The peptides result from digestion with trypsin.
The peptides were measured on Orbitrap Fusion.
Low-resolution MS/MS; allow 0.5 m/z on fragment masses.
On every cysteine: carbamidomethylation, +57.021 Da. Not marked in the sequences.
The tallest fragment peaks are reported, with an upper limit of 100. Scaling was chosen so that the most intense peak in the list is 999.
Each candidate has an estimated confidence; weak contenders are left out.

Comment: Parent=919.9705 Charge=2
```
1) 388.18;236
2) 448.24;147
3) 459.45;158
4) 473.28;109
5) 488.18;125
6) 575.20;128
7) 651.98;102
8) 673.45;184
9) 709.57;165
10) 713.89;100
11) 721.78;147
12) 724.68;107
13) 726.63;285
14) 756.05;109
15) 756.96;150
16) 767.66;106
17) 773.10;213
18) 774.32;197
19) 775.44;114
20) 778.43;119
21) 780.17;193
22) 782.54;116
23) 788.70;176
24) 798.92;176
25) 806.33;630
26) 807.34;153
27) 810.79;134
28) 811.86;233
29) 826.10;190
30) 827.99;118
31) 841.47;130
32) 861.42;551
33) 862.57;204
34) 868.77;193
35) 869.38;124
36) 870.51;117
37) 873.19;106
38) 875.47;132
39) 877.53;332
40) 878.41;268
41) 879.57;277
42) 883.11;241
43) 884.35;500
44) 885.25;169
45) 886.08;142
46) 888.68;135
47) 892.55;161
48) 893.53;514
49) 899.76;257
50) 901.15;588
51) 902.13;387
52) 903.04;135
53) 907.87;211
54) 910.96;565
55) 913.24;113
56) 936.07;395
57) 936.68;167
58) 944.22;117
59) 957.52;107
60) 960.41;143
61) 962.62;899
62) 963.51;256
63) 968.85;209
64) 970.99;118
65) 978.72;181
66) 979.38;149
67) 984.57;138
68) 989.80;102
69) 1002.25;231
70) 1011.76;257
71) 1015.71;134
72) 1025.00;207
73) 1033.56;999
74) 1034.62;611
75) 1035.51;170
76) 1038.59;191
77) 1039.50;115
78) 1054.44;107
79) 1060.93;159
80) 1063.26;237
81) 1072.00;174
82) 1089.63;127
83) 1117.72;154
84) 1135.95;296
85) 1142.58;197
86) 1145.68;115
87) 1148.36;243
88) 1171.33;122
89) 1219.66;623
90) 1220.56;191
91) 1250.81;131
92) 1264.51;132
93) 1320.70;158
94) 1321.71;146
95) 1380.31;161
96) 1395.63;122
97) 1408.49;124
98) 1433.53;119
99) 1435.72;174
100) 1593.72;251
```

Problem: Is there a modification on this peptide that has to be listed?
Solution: No, none to report.

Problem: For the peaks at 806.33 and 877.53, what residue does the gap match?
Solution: The step is 71.20; alanine (A) has residue mass 71.04 and matches it.

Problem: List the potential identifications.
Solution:
1. AFGGADTWATSTTIAAAVK - 99%

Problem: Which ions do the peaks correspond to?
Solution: 388.18 y(4) | 673.45 y(7) | 861.42 y(9) | 962.62 y(10) | 1033.56 y(11) | 1219.66 y(12) | 1320.70 y(13) | 1435.72 y(14) | 782.54 y(16)++ | 884.35 y(18)++ | 806.33 b(8) | 877.53 b(9) | 1593.72 b(17) | 960.41 b(10)-H2O | 910.96 precursor-H2O++ | 807.34 b(8) isotope | 862.57 y(9) isotope | 963.51 y(10) isotope | 1034.62 y(11) isotope | 1220.56 y(12) isotope | 1321.71 y(13) isotope

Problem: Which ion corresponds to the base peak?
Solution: m/z 1033.56 = y(11); the last 11 residues (ATSTTIAAAVK), charge 1+.

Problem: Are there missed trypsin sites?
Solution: Zero missed sites.

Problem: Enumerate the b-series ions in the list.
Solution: b8, b9 and b17.

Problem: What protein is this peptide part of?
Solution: Electron transfer flavoprotein small subunit (B2M23_01175, A0AAC9W1U6), residues 88 to 106; number of other genes with the same peptide: 1.